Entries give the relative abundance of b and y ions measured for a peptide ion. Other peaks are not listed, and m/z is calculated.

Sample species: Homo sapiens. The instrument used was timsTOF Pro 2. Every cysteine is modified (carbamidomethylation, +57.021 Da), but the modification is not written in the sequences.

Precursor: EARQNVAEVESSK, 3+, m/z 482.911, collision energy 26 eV
275.148 999 y5++
321.177 560 y3
349.683 637 b6++
450.219 469 y4
485.247 316 b4
549.288 642 y5
599.290 398 b5
659.341 576 y12++
678.330 979 y6
698.358 382 b6
749.368 443 y7
769.395 454 b7
848.436 489 y8
898.438 469 b8

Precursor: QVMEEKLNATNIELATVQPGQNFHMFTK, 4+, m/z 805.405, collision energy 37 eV
462.723 587 y7++
488.217 103 b4
555.263 685 y9++
603.790 726 y10++
617.260 324 b5
629.808 654 b11++
663.328 283 y5
686.350 479 b12++
745.355 268 b6
750.872 453 b13++
767.877 592 y13++
807.414 999 b14++
858.439 345 b7
859.938 46 y15++
924.440 340 y7
924.459 608 y16++
1109.520 489 y9
1206.572 510 y10
1237.628 489 y22++
1258.610 108 b11
1334.631 386 y11
1412.692 57 b25++
1500.736 51 b13

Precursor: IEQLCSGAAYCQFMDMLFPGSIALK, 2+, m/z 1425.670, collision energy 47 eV
331.234 637 y3
444.318 717 y4
588.372 478 y6
644.307 637 b5
685.424 999 y7
832.493 644 y8
930.435 695 b9
945.577 376 y9
1076.617 536 y10
1191.644 384 y11
1322.685 80 y12
1528.656 644 b13

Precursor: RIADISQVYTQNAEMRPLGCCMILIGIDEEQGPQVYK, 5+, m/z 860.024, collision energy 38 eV
310.176 693 y2
456.257 245 b4
474.743 904 y8++
523.785 788 b9++
569.341 822 b5
634.356 503 y5
691.377 462 y6
730.878 945 b13++
738.372 619 y13++
784.431 449 b7
819.436 143 y7
883.500 421 b8
938.970 578 b16++
948.479 211 y8
1077.521 781 y9
1147.611 619 b10
1152.565 612 b20++
1192.548 455 y10
1232.580 320 b21++
1298.100 999 b22++
1362.654 523 y12
1496.237 401 b26++

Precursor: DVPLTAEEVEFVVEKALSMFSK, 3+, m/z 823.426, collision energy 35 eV
425.239 883 b4
757.900 322 y13++
783.407 705 y7
911.502 999 y8
936.477 848 y16++
1022.519 684 y18++
1079.061 581 y19++
1127.587 472 y20++

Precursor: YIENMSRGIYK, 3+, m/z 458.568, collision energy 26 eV
310.176 280 y2
362.211 497 y6++
484.753 999 y8++
549.274 457 y9++
605.816 354 y10++
723.415 342 y6
854.455 128 y7
951.435 234 b8
968.498 328 y8
1064.519 63 b9
1097.541 151 y9

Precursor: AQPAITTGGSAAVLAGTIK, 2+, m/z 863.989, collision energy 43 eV
297.156 445 b3
361.245 363 y3
368.193 841 b4
418.266 807 y4
481.277 554 b5
489.303 622 y5
582.325 410 b6
602.387 746 y6
683.372 622 b7
701.456 260 y7
740.394 637 b8
772.493 383 y8
797.415 622 b9
843.530 363 y9
930.562 198 y10
987.583 322 y11
1044.605 192 y12
1145.652 280 y13
1246.700 999 y14
1359.784 246 y15
1527.874 568 y17

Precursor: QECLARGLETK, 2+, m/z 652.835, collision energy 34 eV
248.160 999 y2
258.108 466 b2
377.203 907 y3
418.139 582 b3
531.223 577 b4
547.309 194 y5
602.260 422 b5
703.410 597 y6
758.361 412 b6
774.447 839 y7
815.383 378 b7
887.531 572 y8
928.467 562 b8
1047.562 645 y9
1057.510 819 b9
1158.557 310 b10
1176.604 242 y10

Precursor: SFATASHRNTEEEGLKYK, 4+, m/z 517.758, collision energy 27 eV
235.108 535 b2
306.145 789 b3
310.176 559 y2
438.271 430 y3
486.736 899 b9++
551.355 659 y4
608.377 210 y5
683.852 765 y11++
737.419 401 y6
752.381 999 y12++
795.897 540 y13++
831.416 497 y14++
866.462 507 y7
879.924 617 b16++
881.940 464 y15++
1210.595 210 y10

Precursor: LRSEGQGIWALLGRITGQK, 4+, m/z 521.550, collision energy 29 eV
332.193 111 y3
421.230 221 b8++
436.769 446 y8++
486.267 159 b4
493.311 342 y9++
514.270 180 b9++
528.830 339 y10++
543.289 177 b5
546.325 166 y5
621.870 569 y11++
671.347 184 b6
678.412 171 y12++
706.922 141 y13++
728.369 999 b7
759.447 346 y7
841.453 134 b8
872.531 175 y8
985.615 153 y9
1056.652 164 y10
1098.569 139 b10

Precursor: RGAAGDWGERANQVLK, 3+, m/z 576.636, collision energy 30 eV
244.166 171 y4++
260.197 287 y2
357.670 134 b7++
359.265 184 y3
413.226 262 b5
450.702 226 b9++
479.277 202 y8++
487.324 188 y4
528.253 999 b6
528.752 209 b10++
564.271 231 b11++
600.828 919 y10++
601.367 153 y5
621.292 417 b12++
658.341 143 y11++
672.404 105 y6
685.321 289 b13++
714.332 91 b7
734.856 435 b14++
771.353 43 b8
786.400 128 y15++
791.398 730 b15++
900.396 120 b9
957.548 98 y8
1200.648 204 y10
1372.697 86 y12

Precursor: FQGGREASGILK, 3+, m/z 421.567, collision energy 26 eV
260.197 193 y2
276.134 108 b2
373.281 83 y3
430.302 65 y4
465.772 12 y9++
494.283 999 y10++
517.334 97 y5
546.278 113 b5
558.312 434 y11++
588.372 70 y6
717.414 214 y7
746.358 52 b7
890.411 109 b9
987.558 117 y10
1003.496 84 b10

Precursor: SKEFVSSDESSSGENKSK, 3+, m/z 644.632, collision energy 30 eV
331.677 782 y6++
492.245 599 b4
526.746 756 y10++
591.314 686 b5
662.347 799 y6
671.292 721 y13++
678.346 400 b6
720.826 452 y14++
749.379 739 y7
836.411 417 y8
858.882 999 y16++
880.405 591 b8
1167.512 452 y11